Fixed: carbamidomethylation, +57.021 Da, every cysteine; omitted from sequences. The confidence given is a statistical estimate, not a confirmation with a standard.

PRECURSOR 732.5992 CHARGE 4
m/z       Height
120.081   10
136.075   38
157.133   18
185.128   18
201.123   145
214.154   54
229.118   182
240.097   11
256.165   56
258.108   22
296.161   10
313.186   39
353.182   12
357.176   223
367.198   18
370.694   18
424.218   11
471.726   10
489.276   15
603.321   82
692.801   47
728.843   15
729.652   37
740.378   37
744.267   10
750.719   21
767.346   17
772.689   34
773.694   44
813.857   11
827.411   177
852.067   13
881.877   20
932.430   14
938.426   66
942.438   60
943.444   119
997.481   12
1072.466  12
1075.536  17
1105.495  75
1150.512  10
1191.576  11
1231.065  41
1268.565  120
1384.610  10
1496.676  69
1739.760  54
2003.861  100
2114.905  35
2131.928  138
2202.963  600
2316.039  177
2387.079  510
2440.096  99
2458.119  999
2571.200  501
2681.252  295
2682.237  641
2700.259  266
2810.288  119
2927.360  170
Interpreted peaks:
imm. Y: 136.075
int IA-CO: 157.133
int IA: 185.128
a2: 201.123
b2: 229.118
int EQ-H2O: 240.097
int IAA: 256.165
int EQ: 258.108
int QIA: 313.186
b3: 357.176
y6++: 370.694
y8++: 471.726
y4: 489.276
y5: 603.321
y6: 740.378
y19+++: 772.689
y7: 827.411
y8: 942.438
y24+++: 943.444
b10: 1075.536
y9: 1105.495
y10: 1268.565
y12: 1496.676
y14: 1739.760
y16: 2003.861
y17-NH3: 2114.905
y17: 2131.928
y18: 2202.963
y19: 2316.039
y20: 2387.079
y21-H2O: 2440.096
y21: 2458.119
y22: 2571.200
y23-H2O: 2681.252
y23-NH3: 2682.237
y24-H2O: 2810.288
parent: 2927.360
What it could be:
1. VEQIAAIAQELNELDYYDSHNVNTR + a sodium ion in place of a proton (+21.982 Da) (site open)	0.90
Source protein: Alpha-actinin-4 (ACTN4, O43707)
Residues: 470-494

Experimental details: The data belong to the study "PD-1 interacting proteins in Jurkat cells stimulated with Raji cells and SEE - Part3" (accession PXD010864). organism=Homo sapiens. Sample details: strain: Jurkat T cells with Raji B cells; material: cell lysate; extract: Strep-Tactin affinity purification of PD-1 complexes. Peptides were generated by digestion with trypsin. Acquisition was done on Orbitrap Fusion Lumos. The peak lists were processed by MaxQuant, which moves fragments of known charge to their 1+ m/z.